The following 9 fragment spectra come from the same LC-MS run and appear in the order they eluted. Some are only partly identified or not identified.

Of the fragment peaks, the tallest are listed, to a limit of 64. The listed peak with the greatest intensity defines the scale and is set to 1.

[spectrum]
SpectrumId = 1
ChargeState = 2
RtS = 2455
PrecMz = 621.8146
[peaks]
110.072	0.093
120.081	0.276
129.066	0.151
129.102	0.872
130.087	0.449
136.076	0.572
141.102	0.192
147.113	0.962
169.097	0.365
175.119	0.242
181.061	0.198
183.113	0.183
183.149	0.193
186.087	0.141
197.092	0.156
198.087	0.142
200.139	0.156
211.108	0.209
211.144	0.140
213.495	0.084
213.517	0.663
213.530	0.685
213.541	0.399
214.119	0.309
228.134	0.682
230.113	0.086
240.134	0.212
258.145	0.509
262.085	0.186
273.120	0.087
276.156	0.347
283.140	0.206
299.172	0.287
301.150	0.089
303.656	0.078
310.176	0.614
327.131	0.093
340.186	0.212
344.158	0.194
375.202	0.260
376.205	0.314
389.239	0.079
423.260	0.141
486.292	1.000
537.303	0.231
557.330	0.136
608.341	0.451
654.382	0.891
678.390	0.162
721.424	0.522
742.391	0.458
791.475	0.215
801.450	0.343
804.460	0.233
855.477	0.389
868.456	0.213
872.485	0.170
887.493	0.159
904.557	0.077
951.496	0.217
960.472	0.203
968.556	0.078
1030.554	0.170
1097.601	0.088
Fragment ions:
147.113  y1 +K
310.176  y2 +Y
423.260  y3 +L
537.303  y4 +N
608.341  y5 +A
721.424  y6 +L
868.456  y7 +M[+15.9949]
228.134  b2 +IN
129.102  y1-H2O
130.087  y1-NH3
804.460  y7-CH4SO
951.496  y8-CH4SO
211.108  b2-NH3
200.139  a2
299.172  int. LAN
136.076  Imm-Y
Call: INM[+15.9949]M[+15.9949]LANLYK
Estimated probability: 99%
Calculated mass: 1241.6148 Da; Matched intensity: 36%; Measured neutral mass: 1241.615 Da

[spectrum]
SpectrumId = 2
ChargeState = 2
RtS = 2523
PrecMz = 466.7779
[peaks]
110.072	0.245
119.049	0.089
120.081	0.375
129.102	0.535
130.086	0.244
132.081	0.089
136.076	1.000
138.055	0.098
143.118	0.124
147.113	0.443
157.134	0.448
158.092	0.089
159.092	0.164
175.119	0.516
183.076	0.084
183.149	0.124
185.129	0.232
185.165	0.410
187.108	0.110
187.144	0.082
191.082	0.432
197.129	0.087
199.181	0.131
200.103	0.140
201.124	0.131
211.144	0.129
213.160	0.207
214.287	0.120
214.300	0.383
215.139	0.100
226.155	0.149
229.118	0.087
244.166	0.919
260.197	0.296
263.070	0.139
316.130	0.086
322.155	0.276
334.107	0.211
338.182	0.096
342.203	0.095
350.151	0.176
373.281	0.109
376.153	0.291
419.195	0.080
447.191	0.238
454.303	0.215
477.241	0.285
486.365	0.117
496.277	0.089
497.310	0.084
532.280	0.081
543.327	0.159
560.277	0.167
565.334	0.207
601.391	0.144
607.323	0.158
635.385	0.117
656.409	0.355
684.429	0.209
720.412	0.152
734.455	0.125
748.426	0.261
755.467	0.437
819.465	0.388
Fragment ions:
147.113  y1 +K
260.197  y2 +L
373.281  y3 +I
486.365  y4 +L
601.391  y5 +D
748.426  y6 +M[+15.9949]
819.465  y7 +A
185.129  b2 +IA
447.191  b4 +M[+15.9949]D
560.277  b5 +L
129.102  y1-H2O
130.086  y1-NH3
684.429  y6-CH4SO
755.467  y7-CH4SO
496.277  b5-CH4SO
157.134  a2
419.195  a4
532.280  a5
334.107  int. AM[+15.9949]D
342.203  int. DLI
376.153  int. M[+15.9949]DL
Call: IAM[+15.9949]DLILK
Estimated probability: 99%
Calculated mass: 931.5412 Da; Matched intensity: 36%; Measured neutral mass: 931.541 Da

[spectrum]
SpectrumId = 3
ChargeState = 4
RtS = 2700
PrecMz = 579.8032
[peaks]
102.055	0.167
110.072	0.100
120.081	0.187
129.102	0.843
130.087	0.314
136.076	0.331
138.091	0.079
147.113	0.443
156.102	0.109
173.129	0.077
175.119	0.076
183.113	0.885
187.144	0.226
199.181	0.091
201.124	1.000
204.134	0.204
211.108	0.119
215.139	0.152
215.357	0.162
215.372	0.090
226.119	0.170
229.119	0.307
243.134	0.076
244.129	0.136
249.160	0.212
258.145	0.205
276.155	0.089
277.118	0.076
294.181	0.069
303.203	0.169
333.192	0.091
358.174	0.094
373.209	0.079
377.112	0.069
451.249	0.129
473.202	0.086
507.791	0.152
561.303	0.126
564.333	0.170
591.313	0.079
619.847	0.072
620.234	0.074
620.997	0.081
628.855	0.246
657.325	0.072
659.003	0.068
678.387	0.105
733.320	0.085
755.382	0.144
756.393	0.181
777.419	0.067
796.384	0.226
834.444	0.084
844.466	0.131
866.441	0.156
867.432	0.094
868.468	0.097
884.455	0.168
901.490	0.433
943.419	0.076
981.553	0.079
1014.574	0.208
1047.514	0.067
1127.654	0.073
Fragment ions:
147.113  y1 +K
276.155  y2 +E
591.313  y5 +PFA
844.466  y7 +PR
901.490  y8 +G
451.249  y8++
1014.574  y9 +L
507.791  y9++
1127.654  y10 +L
564.333  y10++
628.855  y11++ +E
678.387  y12++ +V
866.441  y15++ +NDM[+15.9949]
659.003  y17+++ +DK
229.119  b2 +EV
129.102  y1-H2O
130.087  y1-NH3
258.145  y2-H2O
884.455  y8-NH3
619.847  y11-H2O++
834.444  y15-CH4SO++
211.108  b2-H2O
796.384  b7-H2O
943.419  b8-H2O
102.055  a1
201.124  a2
215.139  int. EL-CO
243.134  int. EL
244.129  int. DK
358.174  int. DKN
377.112  int. NDM[+15.9949]
473.202  int. DKND
120.081  Imm-F
Call: EVLDKNDM[+15.9949]VELLGPRPFAEK
Estimated probability: 99%
Calculated mass: 2315.1831 Da; Matched intensity: 61%; Measured neutral mass: 2315.184 Da

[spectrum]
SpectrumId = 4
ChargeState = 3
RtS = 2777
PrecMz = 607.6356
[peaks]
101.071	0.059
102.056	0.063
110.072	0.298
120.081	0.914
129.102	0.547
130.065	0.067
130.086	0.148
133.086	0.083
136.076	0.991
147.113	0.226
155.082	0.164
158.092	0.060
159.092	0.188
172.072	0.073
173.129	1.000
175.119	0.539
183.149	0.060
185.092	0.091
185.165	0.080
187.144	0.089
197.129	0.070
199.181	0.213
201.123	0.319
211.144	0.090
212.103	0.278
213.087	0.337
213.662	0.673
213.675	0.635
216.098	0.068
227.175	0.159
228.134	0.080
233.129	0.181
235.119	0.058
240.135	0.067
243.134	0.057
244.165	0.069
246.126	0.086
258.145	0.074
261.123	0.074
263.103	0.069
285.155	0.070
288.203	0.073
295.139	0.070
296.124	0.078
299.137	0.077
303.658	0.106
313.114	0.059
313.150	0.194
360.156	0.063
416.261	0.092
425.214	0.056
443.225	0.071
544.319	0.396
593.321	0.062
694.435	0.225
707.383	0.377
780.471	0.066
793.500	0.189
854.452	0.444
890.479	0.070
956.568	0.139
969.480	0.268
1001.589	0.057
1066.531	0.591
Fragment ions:
175.119  y1 +R
288.203  y2 +L
416.261  y3 +Q
544.319  y4 +Q
707.383  y5 +Y
854.452  y6 +F
969.480  y7 +D
1066.531  y8 +P
201.123  b2 +SL
258.145  b3 +G
443.225  b5 +NA
158.092  y1-NH3
240.135  b3-H2O
425.214  b5-H2O
173.129  a2
172.072  int. GN
185.092  int. PD-CO
212.103  int. PN
213.087  int. PD
216.098  int. NT
263.103  int. DF
285.155  int. LGN
295.139  int. PNT-H2O
313.150  int. PNT
360.156  int. PDF
101.071  Imm-Q
120.081  Imm-F
136.076  Imm-Y
Call: SLGNAPNTPDFYQQLR
Estimated probability: 99%
Calculated mass: 1819.8853 Da; Matched intensity: 58%; Measured neutral mass: 1819.885 Da

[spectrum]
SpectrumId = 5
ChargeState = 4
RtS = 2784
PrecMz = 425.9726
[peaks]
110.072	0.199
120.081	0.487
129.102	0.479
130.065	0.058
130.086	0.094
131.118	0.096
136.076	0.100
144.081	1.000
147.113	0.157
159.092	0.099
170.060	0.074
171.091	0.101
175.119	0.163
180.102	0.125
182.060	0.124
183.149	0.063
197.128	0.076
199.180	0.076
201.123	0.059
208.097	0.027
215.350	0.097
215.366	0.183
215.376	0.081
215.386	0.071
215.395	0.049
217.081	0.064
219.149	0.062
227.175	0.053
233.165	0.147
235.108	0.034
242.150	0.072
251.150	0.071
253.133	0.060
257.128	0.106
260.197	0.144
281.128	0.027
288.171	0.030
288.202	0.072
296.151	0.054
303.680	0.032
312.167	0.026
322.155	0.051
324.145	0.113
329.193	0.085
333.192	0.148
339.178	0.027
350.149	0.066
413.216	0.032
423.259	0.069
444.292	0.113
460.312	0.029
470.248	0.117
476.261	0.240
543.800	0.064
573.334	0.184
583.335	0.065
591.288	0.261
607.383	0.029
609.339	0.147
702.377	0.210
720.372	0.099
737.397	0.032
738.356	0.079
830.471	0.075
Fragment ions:
147.113  y1 +K
333.192  y2 +W
470.248  y3 +H
583.335  y4 +L
129.102  y1-H2O
130.086  y1-NH3
197.128  b2-CH4SO
110.072  Imm-H
159.092  Imm-W
Call: LM[+15.9949]DALKDSDLLHWK
Estimated probability: 90%
Calculated mass: 1699.8603 Da; Matched intensity: 19%; Measured neutral mass: 1699.861 Da

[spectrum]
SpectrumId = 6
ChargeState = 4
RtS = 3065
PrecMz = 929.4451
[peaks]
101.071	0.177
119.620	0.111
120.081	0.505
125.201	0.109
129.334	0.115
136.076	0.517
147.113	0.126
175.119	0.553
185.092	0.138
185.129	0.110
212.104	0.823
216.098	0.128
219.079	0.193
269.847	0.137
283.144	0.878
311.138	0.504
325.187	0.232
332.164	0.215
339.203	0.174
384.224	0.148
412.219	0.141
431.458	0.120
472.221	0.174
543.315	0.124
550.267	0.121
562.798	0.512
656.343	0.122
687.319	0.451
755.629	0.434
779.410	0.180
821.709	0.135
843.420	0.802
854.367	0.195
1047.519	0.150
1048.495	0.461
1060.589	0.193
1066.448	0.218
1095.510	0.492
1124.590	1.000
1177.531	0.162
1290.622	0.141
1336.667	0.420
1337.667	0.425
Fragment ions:
175.119  y1 +R
550.267  y4 +LM[+15.9949]D
687.319  y5 +H
843.420  y7 +GV
1124.590  y10 +PAI
562.798  y10++
1336.667  y12 +PD
1095.510  y20++
311.138  b2 +FY
779.410  y7-CH4SO
1060.589  y10-CH4SO
283.144  a2
185.092  int. SP
185.129  int. AL
212.104  int. PN
216.098  int. SQ
219.079  int. M[+15.9949]A
325.187  int. PNI
332.164  int. IM[+15.9949]A
339.203  int. PAIG
412.219  int. SPNI
472.221  int. PNIM[+15.9949]
656.343  int. PNIM[+15.9949]AL
101.071  Imm-Q
120.081  Imm-F
136.076  Imm-Y
1337.667  y12 13C
Call: FYSPNIM[+15.9949]ALASSQVGEDSLSHQPDPAIGVHLM[+15.9949]DR
Estimated probability: 60%
Measured neutral mass: 3713.751 Da

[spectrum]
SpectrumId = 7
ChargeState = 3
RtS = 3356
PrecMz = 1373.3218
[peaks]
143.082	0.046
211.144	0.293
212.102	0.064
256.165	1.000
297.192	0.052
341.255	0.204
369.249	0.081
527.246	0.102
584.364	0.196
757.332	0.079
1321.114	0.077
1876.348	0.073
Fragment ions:
584.364  y5
1321.114  y24++
143.082  b2 +AA
256.165  b3 +L
369.249  b4 +I
341.255  a4
211.144  int. IP
212.102  int. PGG
527.246  int. PGGLSD
Call: AALIPGGLSDGQFYSPPESEAGSEEAEEKQDSEKPLLEL
Estimated probability: 60%
Measured neutral mass: 4116.944 Da

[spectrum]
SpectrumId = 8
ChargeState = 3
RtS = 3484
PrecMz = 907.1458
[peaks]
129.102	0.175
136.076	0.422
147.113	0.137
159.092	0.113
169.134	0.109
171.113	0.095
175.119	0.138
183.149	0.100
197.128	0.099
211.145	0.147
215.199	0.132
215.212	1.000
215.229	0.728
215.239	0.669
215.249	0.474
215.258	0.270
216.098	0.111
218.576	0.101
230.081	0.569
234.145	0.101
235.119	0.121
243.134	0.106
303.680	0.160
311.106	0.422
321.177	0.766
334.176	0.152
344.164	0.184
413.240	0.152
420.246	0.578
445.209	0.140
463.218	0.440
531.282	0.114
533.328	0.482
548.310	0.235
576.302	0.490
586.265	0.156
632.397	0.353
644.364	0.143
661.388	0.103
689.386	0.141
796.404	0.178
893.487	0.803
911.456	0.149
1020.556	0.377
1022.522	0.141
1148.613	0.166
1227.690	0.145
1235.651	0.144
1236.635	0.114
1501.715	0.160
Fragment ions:
147.113  y1 +K
234.145  y2 +S
321.177  y3 +S
420.246  y4 +V
533.328  y5 +I
632.397  y6 +V
1020.556  y10
1148.613  y11 +Q
1235.651  y12 +S
334.176  b3 +YGI
463.218  b4 +E
576.302  b5 +I
689.386  b6 +L
129.102  y1-H2O
445.209  b4-H2O
548.310  a5
661.388  a6
344.164  int. PVM[+15.9949]
413.240  int. GIEI
586.265  int. PVM[+15.9949]GGQ
136.076  Imm-Y
Call: YGIEILPLPVM[+15.9949]GGQSQSSDVVIVSSK
Estimated probability: 99%
Calculated mass: 2718.4150 Da; Matched intensity: 44%; Measured neutral mass: 2718.416 Da

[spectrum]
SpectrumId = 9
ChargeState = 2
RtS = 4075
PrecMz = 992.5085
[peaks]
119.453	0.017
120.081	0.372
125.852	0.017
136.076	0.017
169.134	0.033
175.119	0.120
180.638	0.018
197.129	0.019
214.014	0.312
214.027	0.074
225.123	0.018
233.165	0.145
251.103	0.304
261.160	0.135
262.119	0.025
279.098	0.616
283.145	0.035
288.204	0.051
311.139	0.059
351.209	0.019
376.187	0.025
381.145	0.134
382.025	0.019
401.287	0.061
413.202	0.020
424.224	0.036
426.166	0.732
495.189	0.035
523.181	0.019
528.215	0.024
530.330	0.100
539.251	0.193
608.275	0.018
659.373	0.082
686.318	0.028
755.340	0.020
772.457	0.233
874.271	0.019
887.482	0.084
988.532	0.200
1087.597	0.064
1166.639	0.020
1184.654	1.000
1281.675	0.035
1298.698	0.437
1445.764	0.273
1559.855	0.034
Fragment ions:
175.119  y1 +R
288.204  y2 +I
401.287  y3 +I
530.330  y4 +E
659.373  y5 +E
772.457  y6 +I
887.482  y7 +D
988.532  y8 +T
1087.597  y9 +V
1184.654  y10 +P
1298.698  y11 +N
1445.764  y12 +F
279.098  b2 +DY
426.166  b3 +F
539.251  b4 +L
686.318  b5 +F
1166.639  y10-H2O
1281.675  y11-NH3
251.103  a2
169.134  int. PV-CO
197.129  int. PV
233.165  int. FL-CO
261.160  int. FL
262.119  int. FN
283.145  int. YF-CO
311.139  int. YF
413.202  int. PVTD
424.224  int. YFL
120.081  Imm-F
136.076  Imm-Y
Call: DYFLFNPVTDIEEIIR
Estimated probability: 99%
Calculated mass: 1982.9989 Da; Matched intensity: 87%; Measured neutral mass: 1983.002 Da

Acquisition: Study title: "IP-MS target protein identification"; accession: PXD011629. Monoclonal antibodies were used to immunoprecipitate their target proteins from cell culture extracts, maize or zebrafish tissue lysates. The specific bands, identified by comparison with a negative antibody control on SDS-PAGE and Western blot, were excised and analysed by LC-MS/MS to identify the antigen. Antibody cross-linked to CNBr-activated Sepharose 4B, pull-down from membrane or nuclear extracts; target band excised from Coomassie-stained SDS-PAGE, in-gel digested; LC-MS/MS on Q Exactive or LTQ Orbitrap Velos. Sample details: material: SDS-PAGE gel band of immunoprecipitate; treatment: immunoprecipitation with monoclonal antibody; extract: antibody pull-down, in-gel digest. enzyme=trypsin. Peptide fragmentation: HCD.